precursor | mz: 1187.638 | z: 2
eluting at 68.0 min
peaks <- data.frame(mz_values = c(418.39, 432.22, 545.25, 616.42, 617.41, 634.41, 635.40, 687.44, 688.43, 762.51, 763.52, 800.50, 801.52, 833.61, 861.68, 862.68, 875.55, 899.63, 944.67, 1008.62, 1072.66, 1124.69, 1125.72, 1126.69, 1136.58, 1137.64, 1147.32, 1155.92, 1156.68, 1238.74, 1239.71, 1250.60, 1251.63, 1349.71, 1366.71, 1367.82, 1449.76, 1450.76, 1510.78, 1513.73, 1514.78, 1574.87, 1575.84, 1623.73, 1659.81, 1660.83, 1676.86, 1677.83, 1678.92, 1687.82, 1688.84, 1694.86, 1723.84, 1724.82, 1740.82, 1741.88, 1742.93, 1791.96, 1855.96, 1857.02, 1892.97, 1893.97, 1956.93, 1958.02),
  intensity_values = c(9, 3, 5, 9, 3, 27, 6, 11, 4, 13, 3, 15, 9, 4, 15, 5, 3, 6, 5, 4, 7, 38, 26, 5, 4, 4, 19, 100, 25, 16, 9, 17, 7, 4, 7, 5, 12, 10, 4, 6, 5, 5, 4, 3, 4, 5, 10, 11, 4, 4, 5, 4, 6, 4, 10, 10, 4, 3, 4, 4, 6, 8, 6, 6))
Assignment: [iTRAQ8plex]-LTDQVM[Oxidation]QNPQVLAALQER, probability 0.99
Modified residues: an iTRAQ 8-plex tag on the N-terminus and oxidation on M6; Calculated monoisotopic mass: 2373.2629 Da; Bond coverage: 13 of 17; Observed mass: 2373.261 Da
Fragment annotation:
m/z 418.39: b1
m/z 432.22: y3
m/z 545.25: y4
m/z 616.42: y5 or b3-H2O
m/z 634.41: b3
m/z 635.40: b3 isotope
m/z 687.44: y6
m/z 688.43: y6 isotope
m/z 762.51: b4
m/z 763.52: b4 isotope
m/z 800.50: y7
m/z 801.52: y7 isotope
m/z 833.61: a5
m/z 861.68: b5
m/z 862.68: b5 isotope
m/z 899.63: y8
m/z 1008.62: b6
m/z 1124.69: y10
m/z 1125.72: y10 isotope
m/z 1136.58: b7
m/z 1137.64: b7 isotope
m/z 1238.74: y11
m/z 1239.71: y11 isotope
m/z 1250.60: b8
m/z 1251.63: b8 isotope
m/z 1349.71: y12-NH3
m/z 1366.71: y12
m/z 1367.82: y12 isotope
m/z 1513.73: y13
m/z 1514.78: y13 isotope
m/z 1574.87: b11
m/z 1575.84: b11 isotope
m/z 1687.82: b12
m/z 1688.84: b12 isotope
m/z 1723.84: y15-NH3
m/z 1724.82: y15-NH3 isotope
m/z 1740.82: y15 or b13-H2O
m/z 1855.96: y16
m/z 1857.02: y16 isotope
m/z 1956.93: y17
m/z 1958.02: y17 isotope

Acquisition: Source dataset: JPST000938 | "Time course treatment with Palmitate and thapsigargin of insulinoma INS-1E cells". Organism of origin: Rattus rattus. The sample: material: INS-1E insulinoma cells; strain: INS-1E. Protease for the digest: trypsin. Mass spectrometer LTQ Orbitrap Velos, fragmentation CID. The fragment scans are low resolution (about ±0.5 m/z).